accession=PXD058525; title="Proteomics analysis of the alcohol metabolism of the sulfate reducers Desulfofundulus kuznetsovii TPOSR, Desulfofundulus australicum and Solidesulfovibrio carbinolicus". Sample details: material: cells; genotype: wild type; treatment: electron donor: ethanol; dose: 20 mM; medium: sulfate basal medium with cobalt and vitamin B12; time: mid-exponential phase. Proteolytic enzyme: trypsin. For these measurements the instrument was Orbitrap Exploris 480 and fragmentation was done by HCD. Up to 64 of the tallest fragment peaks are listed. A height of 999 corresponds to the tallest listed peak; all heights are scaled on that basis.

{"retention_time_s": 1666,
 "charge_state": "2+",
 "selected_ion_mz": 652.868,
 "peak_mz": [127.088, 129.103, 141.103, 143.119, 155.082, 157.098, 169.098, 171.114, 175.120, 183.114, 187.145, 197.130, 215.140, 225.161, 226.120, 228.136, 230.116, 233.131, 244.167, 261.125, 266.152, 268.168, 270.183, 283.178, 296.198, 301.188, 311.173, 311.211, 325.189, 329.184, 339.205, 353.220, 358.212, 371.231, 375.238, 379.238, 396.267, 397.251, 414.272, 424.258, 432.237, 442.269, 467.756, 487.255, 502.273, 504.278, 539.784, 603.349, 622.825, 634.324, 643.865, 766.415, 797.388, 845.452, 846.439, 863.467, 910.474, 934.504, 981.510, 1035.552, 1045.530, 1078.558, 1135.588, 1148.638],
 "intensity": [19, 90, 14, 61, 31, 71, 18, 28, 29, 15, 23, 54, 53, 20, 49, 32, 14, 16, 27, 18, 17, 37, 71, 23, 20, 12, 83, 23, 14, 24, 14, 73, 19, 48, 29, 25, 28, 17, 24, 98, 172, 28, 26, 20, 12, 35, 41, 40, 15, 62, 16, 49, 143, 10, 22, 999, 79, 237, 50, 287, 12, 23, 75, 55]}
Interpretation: GVLTAPYVESIR (confidence 0.99)
Modified residues: none
Monoisotopic mass: 1303.7136 Da
Matched intensity: 70%
Protein: Methylthioribose-1-phosphate isomerase (mtnA, A0A4P6HIL0)
Location: 330-341
Neutral mass: 1303.721 Da
Order not fixed by the main ion series: G1-V2, S10-I11
Ion assignments:
- a(2), 129.103
- AP-CO internal, 141.103
- b(2), 157.098
- AP internal, 169.098
- y(1), 175.120
- LT-CO internal, 187.145
- LT-H2O internal, 197.130
- LT internal, 215.140
- PY-CO internal, 233.131
- PY internal, 261.125
- b(3), 270.183
- b(4)-H2O, 353.220
- y(3)-NH3, 358.212
- b(4), 371.231
- y(3), 375.238
- a(5), 414.272
- b(5)-H2O, 424.258
- y(7)++, 432.237
- b(5), 442.269
- y(8)++, 467.756
- y(4)-NH3, 487.255
- y(4), 504.278
- y(5), 603.349
- prec-H2O++, 643.865
- y(6), 766.415
- y(7)-H2O, 845.452
- y(7)-NH3, 846.439
- y(7), 863.467
- y(8), 934.504
- y(9), 1035.552
- y(10), 1148.638
Probably mixed in: AVGPALYFENPK (2+, m/z 653.35): b(2) 171.114, b(3) 228.136, y(2) 244.167, b(4) 325.189, y(5) 634.324, y(6) 797.388, y(7) 910.474, y(8) 981.510, y(9) 1078.558, y(10) 1135.588